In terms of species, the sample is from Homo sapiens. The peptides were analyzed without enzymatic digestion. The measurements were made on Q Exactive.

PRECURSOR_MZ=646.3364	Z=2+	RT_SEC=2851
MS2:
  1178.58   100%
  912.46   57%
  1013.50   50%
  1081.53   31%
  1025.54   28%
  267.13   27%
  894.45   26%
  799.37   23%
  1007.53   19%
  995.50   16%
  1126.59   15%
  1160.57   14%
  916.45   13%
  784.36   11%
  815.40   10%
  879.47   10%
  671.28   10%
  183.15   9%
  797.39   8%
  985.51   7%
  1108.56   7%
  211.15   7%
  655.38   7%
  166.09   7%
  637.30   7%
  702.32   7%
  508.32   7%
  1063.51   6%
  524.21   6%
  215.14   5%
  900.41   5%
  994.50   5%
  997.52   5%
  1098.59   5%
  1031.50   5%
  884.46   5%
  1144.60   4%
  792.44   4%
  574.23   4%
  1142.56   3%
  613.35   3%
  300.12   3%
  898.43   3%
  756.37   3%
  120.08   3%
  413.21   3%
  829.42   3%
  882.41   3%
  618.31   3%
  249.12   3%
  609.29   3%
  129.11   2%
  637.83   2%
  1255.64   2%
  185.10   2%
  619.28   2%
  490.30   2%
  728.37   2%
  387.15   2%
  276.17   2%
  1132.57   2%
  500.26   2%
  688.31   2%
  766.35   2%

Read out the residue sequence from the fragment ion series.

Taking the precursor at m/z 646.3364 with its charge of 2+, we get a neutral mass of 1290.658 Da.

Stepping through the y ions from the C-terminus, beginning from water plus a proton (19.018):
y2 267.13: +248.11 = a mass that would fit F + T
y4 508.32: +241.19 = a mass that would fit K + L/I
y5 655.38: +147.06 = F
y6 792.44: +137.06 = H
y7 879.47: +87.03 = S
y8 994.50: +115.03 = D
y9 1081.53: +87.03 = S
y10 1178.58: +97.05 = P
Subtract the last y ion from the whole peptide (MH+): 113.09 = L/I

b fragments, read from the N-terminus, starting with one proton (1.007):
b? 413.21: +412.20 = a gap, left open
b? 784.36: +371.15 = a gap, left open
b? 912.46: +128.10 = K
b? 1025.54: +113.08 = L/I
b? 1126.59: +101.05 = T
Beyond the last b ion, up to the whole peptide (MH+, less water): 147.06 = F

Result: LPSDSHFKITF, 1290.661 Da (calculated). Caveat: nothing in these steps tells L from I.

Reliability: 0.99
Annotated peaks:
- 249.12: y2-H2O
- 267.13: y2
- 276.17: internal-FK
- 300.12: internal-PSD
- 387.15: internal-PSDS
- 413.21: b4
- 490.30: y4-H2O
- 508.32: y4
- 524.21: internal-PSDSH
- 619.28: b6-H2O
- 655.38: y5
- 671.28: internal-PSDSHF
- 756.37: a7
- 766.35: b7-H2O
- 784.36: b7
- 792.44: y6
- 879.47: y7
- 884.46: a8
- 894.45: b8-H2O
- 912.46: b8
- 994.50: y8
- 1007.53: b9-H2O
- 1025.54: b9
- 1063.51: y9-H2O
- 1081.53: y9
- 1098.59: a10
- 1126.59: b10
- 1160.57: y10-H2O
- 1178.58: y10